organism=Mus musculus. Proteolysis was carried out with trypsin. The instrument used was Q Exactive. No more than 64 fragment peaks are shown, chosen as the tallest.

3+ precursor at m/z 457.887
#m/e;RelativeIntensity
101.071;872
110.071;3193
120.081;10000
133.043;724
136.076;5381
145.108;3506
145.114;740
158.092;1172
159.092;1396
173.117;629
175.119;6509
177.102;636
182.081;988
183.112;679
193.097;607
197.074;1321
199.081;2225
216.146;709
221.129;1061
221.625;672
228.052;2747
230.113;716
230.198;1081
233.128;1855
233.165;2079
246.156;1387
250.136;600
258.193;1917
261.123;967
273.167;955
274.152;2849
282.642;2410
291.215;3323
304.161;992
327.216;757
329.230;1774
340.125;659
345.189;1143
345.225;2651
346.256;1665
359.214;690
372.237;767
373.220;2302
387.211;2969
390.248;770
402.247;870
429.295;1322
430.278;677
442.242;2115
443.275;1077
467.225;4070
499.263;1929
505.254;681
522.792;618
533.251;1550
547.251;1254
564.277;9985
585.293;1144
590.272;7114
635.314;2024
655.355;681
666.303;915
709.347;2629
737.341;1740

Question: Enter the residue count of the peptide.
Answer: Number of residues: 10.

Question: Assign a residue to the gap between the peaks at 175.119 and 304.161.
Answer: Delta = 129.042; match: glutamate (E) (residue mass 129.043).

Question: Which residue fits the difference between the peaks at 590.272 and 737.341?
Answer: The difference is 147.069, which corresponds to phenylalanine (F), residue mass 147.068.

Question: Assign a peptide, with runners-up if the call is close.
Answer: [iTRAQ4plex]-EVC[Carbamidomethyl]GFAPYER (prob. 99%)

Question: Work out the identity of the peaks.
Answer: y1+ = 175.119; y2+ = 304.161; y3+ = 467.225; y4+ = 564.277; y4++ = 282.642; y5+ = 635.314; b1+ = 274.152; b2+ = 373.220; b3+ = 533.251; b4+ = 590.272; b5+ = 737.341; y1-NH3+ = 158.092; y4-NH3+ = 547.251; a1+ = 246.156; a2+ = 345.225; a3+ = 505.254; a5+ = 709.347; internal-PY-CO = 233.128; internal-PY = 261.123; immonium F = 120.081; immonium C(cam) = 133.043; immonium Y = 136.076; cleaved tag = 145.108

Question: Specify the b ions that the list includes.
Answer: b1, b2, b3, b4 and b5.

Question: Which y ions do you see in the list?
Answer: y1, y2, y3, y4 and y5.

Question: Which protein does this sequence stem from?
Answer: Large ribosomal subunit protein eL36 (Rpl36, P47964), residues 46 to 55.